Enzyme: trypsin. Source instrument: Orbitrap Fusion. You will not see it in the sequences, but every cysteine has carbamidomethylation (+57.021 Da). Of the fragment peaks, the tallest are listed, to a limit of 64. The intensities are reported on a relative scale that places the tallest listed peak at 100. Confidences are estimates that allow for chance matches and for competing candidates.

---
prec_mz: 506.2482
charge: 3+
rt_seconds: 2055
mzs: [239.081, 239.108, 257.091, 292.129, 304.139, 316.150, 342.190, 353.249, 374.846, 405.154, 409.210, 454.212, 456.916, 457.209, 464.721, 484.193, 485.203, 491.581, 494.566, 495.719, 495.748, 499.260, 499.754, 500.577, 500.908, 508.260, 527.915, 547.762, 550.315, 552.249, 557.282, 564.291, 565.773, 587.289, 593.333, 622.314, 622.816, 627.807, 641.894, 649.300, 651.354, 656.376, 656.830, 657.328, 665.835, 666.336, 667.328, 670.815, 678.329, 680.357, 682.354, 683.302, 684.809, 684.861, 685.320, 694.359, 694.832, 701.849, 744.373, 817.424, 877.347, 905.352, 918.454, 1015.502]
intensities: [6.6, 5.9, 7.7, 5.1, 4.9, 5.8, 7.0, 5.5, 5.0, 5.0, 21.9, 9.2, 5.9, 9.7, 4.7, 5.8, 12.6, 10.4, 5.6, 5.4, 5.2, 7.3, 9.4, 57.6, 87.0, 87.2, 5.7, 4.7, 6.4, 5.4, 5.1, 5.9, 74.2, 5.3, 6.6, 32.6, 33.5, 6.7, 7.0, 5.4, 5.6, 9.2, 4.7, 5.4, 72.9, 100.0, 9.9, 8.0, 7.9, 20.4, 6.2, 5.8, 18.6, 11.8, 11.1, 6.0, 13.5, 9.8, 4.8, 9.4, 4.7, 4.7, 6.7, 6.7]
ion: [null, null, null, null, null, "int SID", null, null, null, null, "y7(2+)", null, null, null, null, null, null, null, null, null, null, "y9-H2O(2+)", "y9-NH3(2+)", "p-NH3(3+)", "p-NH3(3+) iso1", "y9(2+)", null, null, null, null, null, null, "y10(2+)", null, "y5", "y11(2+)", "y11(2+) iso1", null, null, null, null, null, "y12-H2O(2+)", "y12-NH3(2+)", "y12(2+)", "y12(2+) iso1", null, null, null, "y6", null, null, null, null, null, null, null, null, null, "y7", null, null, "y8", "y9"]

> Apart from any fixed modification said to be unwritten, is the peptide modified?
No, none.

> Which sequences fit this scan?
WSIDPTHSEIGFK, secure

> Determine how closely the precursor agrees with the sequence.
Calculated m/z 506.2525 implies an error of -8.6 ppm.

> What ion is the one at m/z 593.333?
Peak m/z 593.333 -> y5: the last 5 residues (EIGFK), charge 1+.

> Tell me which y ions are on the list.
y5, y6, y7, y8, y9, y10, y11 and y12.

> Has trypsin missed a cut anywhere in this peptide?
None present.